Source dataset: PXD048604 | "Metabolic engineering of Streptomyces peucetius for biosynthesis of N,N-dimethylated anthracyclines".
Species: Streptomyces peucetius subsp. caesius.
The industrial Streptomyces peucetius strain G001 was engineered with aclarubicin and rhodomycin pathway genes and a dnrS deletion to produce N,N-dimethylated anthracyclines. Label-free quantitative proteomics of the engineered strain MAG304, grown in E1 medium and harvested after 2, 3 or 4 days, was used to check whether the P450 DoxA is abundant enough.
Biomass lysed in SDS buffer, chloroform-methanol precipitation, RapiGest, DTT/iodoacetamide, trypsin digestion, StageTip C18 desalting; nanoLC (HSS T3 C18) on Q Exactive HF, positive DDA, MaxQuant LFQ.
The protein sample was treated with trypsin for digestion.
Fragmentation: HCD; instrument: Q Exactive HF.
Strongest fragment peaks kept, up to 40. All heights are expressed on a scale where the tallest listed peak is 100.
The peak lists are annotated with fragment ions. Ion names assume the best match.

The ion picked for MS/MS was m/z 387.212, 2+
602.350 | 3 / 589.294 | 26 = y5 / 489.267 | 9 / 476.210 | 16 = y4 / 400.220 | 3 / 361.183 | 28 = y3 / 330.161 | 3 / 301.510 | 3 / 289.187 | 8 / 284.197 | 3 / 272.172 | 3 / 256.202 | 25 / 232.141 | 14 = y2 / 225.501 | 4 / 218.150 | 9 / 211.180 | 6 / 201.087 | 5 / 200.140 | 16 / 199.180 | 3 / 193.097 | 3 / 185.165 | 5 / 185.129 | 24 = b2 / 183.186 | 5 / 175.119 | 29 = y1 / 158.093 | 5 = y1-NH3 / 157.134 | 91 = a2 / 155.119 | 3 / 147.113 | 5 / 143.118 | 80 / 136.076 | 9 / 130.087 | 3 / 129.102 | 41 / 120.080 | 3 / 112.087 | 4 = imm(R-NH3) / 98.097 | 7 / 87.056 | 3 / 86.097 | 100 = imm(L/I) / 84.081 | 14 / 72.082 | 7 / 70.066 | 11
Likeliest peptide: AILDEGR
Match probability: 95%
PTMs: none
Chemical formula: C32H56N10O12
Calculated mass: 772.4079 Da
Share of listed intensity explained: 53%
Observed mass: 772.409 Da
Stretches of unproven order: A1-I2